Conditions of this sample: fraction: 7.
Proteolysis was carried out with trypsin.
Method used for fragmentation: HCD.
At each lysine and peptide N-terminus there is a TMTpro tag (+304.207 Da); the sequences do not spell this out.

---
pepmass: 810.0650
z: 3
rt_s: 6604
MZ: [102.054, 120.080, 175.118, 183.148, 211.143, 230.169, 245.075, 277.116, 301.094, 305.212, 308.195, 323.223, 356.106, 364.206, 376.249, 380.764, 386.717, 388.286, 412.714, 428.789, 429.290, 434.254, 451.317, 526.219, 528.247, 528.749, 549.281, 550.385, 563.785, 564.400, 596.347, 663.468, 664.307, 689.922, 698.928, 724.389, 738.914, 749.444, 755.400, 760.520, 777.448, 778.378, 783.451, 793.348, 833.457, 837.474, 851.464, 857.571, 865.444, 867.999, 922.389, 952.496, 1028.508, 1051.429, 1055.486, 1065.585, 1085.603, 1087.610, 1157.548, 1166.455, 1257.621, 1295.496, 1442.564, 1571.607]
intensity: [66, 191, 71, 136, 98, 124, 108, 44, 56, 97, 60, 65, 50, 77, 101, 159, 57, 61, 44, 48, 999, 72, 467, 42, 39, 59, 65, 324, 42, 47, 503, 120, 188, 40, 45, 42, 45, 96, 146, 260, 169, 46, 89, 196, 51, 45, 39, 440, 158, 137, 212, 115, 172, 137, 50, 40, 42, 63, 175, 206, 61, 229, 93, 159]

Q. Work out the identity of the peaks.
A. y1 +K = 451.317, y2 +V = 550.385, y3 +I = 663.468, y4 +P = 760.520, y4 2+ = 380.764, y5 +P = 857.571, y5 2+ = 429.290, b1 +E = 434.254, b2 +D = 549.281, b3 +D = 664.307, b4 +E = 793.348, b5 +E = 922.389, b6 +E = 1051.429, b7 +D = 1166.455, b8 +E = 1295.496, b9 +F = 1442.564, b10 +E = 1571.607, int PI-CO = 183.148, int PI = 211.143, int DE = 245.075, int EF = 277.116, int PPI = 308.195, imm. E = 102.054, imm. F = 120.080, intact tag = 305.212

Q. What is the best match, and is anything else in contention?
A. EDDEEEDEFEPPIVK
Confidence: secure

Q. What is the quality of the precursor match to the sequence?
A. The mass error is -3.9 ppm, as the calculated m/z is 810.0682.

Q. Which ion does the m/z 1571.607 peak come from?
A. m/z 1571.607, ion b10, the first 10 residues (EDDEEEDEFE), charge 1+.